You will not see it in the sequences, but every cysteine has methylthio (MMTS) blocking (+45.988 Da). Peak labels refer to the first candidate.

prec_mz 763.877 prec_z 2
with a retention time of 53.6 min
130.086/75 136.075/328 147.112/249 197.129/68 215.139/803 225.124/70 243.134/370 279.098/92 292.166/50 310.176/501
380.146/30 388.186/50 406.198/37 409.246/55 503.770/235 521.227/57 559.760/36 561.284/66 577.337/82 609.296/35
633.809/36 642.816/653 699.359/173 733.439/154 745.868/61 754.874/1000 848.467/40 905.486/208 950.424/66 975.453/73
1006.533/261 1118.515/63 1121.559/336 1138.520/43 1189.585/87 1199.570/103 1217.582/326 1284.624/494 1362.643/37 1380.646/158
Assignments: y1 +K (147.11), y2 +Y (310.18), y3 +V (409.25), y5 +PA (577.34), y6 +R (733.44), y7 +D (848.47), y8 +G (905.49), y9 +T (1006.53), y9++ (503.77), y10 +D (1121.56), y10++ (561.28), y11 +Y (1284.62), y11++ (642.82), y12++ +I (699.36), b2 +EI (243.13), b3 +Y (406.20), b4 +D (521.23), b8 (950.42), b10 +PA (1118.52), b10++ (559.76), b11 +V (1217.58), b11++ (609.30), b12 +Y (1380.65), y1-NH3 (130.09), y2-H2O (292.17), y11-H2O++ (633.81), b2-H2O (225.12), b3-H2O (388.19), b11-H2O (1199.57), b12-H2O (1362.64), a2 (215.14), a11 (1189.59), prec-H2O++ (754.87), int. YD (279.10), int. YDT (380.15), immonium Y (136.08)
Hits:
1. EIYDTGDRPAVYK | 99%
Modifications: none
Molecular formula: C68H103N17O23
Bond coverage: 11 of 12
From protein: F-BAR domain-containing protein (HPBE_LOCUS9834, A0A3P7ZEG5)
Species: Heligmosomoides polygyrus
Order not shown by the fragments: P9-A10

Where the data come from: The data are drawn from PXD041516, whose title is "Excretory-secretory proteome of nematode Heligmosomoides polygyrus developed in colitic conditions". The sample is from Heligmosomoides polygyrus bakeri. Experimental condition: material: excretory-secretory products; time: L4 stage (6 days post infection). Proteins were cut into peptides with trypsin. Instrument of acquisition: LTQ Orbitrap Elite.